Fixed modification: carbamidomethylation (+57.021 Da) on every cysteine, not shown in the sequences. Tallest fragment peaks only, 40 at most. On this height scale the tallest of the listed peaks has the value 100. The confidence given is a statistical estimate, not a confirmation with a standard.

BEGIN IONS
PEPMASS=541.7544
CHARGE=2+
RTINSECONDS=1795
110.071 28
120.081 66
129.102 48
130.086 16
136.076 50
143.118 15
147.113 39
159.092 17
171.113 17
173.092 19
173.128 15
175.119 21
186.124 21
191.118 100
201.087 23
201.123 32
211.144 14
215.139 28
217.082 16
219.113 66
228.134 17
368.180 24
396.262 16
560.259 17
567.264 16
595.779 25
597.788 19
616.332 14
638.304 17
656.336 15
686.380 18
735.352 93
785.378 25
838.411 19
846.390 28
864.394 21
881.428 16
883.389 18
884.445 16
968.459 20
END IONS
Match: AFEPASMMAK
Probability: 0.99
Mods: none
Elemental formula: C47H75N11O14S2
Calculated monoisotopic mass: 1081.4936 Da
Precursor error: +0.6 ppm
Explained intensity: 51%
Bond coverage: 5 of 9
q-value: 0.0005
Observed mass: 1081.494 Da
Identified fragments:
| m/z | ion |
|---|---|
| 120.081 | immonium F |
| 129.102 | y1-H2O |
| 130.086 | y1-NH3 |
| 147.113 | y1 |
| 191.118 | a2 |
| 201.123 | y2-NH3 |
| 219.113 | b2 |
| 368.180 | y7++ |
| 567.264 | y5 |
| 638.304 | y6 |
| 735.352 | y7 |
| 846.390 | y8-H2O |
| 864.394 | y8 |

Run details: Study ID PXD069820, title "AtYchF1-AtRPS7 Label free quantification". Taxonomy: Arabidopsis thaliana. Sample conditions: material: whole seedlings; time: 11 days old. Enzyme used for proteolysis: trypsin. Data were collected with HCD fragmentation on Orbitrap Fusion Lumos.